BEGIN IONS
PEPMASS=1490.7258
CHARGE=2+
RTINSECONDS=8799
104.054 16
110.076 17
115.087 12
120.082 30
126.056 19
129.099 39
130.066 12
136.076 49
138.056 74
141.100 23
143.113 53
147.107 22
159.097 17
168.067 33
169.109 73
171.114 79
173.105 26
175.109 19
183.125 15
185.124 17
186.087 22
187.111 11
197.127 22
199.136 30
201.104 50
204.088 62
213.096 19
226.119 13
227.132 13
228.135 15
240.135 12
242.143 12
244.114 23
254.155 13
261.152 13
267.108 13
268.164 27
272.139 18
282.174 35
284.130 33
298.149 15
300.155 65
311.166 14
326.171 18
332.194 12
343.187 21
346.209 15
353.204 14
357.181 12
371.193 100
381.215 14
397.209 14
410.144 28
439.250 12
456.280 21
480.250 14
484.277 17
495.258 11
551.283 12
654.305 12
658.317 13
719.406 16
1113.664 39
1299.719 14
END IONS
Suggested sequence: GLEAIPDAPVALSSWLSEEELDYYANK (tentative); else GLEALPDAPVALSSWLSEEELDYYANK (tentative)
Mass alone cannot separate the I and L versions.
Precursor neutral mass: 2979.437 Da
Labelled peaks (first sequence):
- Y immonium, 136.08
- b2, 171.11
- y2, 261.15
- int APV, 268.16
- b3, 300.16
- int IPD, 326.17
- y3, 332.19
- b4, 371.19
- int AIPD, 397.21
- a5, 456.28
- int PDAPV, 480.25
- b5, 484.28
- y4, 495.26
- int PDAPVA, 551.28
- y5, 658.32

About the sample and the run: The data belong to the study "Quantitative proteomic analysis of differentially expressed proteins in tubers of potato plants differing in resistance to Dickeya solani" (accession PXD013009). Taxonomy: Solanum tuberosum. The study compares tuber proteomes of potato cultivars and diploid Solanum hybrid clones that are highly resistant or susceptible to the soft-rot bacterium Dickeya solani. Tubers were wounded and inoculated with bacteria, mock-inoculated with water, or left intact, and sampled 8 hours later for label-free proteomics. The sample: material: tuber tissue. Protease: trypsin. Instrument = Q Exactive.